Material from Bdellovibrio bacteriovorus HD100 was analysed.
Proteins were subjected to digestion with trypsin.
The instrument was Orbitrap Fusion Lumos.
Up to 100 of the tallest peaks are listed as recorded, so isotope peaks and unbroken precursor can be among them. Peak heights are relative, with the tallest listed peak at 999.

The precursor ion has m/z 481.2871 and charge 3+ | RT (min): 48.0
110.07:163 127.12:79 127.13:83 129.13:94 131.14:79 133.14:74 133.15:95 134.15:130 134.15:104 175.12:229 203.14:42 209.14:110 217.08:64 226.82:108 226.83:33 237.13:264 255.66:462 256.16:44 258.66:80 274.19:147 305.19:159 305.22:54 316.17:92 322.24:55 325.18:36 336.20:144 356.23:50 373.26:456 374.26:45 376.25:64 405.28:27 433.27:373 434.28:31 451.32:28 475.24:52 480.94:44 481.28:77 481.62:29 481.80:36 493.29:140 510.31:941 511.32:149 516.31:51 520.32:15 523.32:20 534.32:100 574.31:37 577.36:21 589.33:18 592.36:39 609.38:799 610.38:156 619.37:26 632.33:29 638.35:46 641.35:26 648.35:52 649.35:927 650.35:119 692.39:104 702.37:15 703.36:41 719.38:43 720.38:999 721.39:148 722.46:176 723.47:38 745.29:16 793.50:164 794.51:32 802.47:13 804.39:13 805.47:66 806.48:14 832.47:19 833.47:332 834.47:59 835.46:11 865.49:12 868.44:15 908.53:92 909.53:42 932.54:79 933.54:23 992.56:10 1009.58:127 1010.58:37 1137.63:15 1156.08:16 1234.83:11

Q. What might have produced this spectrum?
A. [TMTpro]-QTDAIVHVVR
Match confidence: 99%

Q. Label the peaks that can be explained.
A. 110.07 -> immonium H | 127.12 -> reporter | 127.13 -> reporter | 129.13 -> reporter | 131.14 -> reporter | 133.14 -> reporter | 133.15 -> reporter | 134.15 -> reporter | 134.15 -> reporter | 175.12 -> y1 | 209.14 -> int. VH-CO | 217.08 -> int. TD | 237.13 -> int. VH | 255.66 -> y4^2 | 256.16 -> y4^2+i | 274.19 -> y2 | 305.19 -> y5^2 | 305.22 -> tag ion | 336.20 -> int. VHV | 356.23 -> y3-NH3 | 373.26 -> y3 | 374.26 -> y3+i | 405.28 -> a1 | 433.27 -> b1 | 434.28 -> b1+i | 493.29 -> y4-NH3 | 510.31 -> y4 | 511.32 -> y4+i | 516.31 -> b2-H2O | 534.32 -> b2 | 592.36 -> y5-NH3 | 609.38 -> y5 | 610.38 -> y5+i | 649.35 -> b3 | 650.35 -> b3+i | 692.39 -> a4 | 702.37 -> b4-H2O | 703.36 -> b4-NH3 | 720.38 -> b4 | 721.39 -> b4+i | 722.46 -> y6 | 723.47 -> y6+i | 793.50 -> y7 | 794.51 -> y7+i | 805.47 -> a5 | 806.48 -> a5+i | 833.47 -> b5 | 834.47 -> b5+i | 908.53 -> y8 | 909.53 -> y8+i | 932.54 -> b6 | 933.54 -> b6+i | 1009.58 -> y9 | 1010.58 -> y9+i